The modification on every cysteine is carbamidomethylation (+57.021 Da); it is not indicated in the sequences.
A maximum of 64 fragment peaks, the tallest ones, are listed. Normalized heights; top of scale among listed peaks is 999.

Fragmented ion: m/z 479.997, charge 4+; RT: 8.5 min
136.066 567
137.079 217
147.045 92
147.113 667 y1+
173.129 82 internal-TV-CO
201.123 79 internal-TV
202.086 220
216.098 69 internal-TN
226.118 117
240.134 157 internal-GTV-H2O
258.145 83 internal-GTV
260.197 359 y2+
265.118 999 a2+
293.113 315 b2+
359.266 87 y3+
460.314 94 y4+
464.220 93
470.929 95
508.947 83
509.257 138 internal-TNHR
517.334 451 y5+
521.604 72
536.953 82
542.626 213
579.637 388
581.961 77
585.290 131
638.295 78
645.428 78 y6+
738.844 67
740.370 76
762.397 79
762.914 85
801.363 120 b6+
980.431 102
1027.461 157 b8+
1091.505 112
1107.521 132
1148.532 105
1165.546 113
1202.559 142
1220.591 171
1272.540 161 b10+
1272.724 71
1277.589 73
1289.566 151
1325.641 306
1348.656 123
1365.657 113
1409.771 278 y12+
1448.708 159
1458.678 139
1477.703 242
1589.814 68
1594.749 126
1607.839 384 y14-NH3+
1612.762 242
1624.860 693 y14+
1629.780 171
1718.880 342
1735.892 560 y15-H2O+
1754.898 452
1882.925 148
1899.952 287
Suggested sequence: YETNHRPEMNKGTVIK - 0.99
Modified residues: none | Theoretical neutral mass: 1915.9574 Da | Explained intensity: 46% | Protein match: aspartyl aminopeptidase (SMACR_08078, A0A8S8ZSI8) | Protein positions: 422-437 | Taxon: Sordaria macrospora | Order taken from the database: Y1-E2, T3-N4, H5-R6, P7-E8, M9-N10

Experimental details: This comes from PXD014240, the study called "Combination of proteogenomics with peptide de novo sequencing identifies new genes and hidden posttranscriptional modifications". The sample is from Sordaria macrospora. The sample: strain: R19027 (wild type); genotype: wild type; genome: PRJNA391581; material: mycelium; time: 7 days; medium: BMM liquid medium; method: trypsin digestion, pH 8. Proteolytic enzyme: trypsin.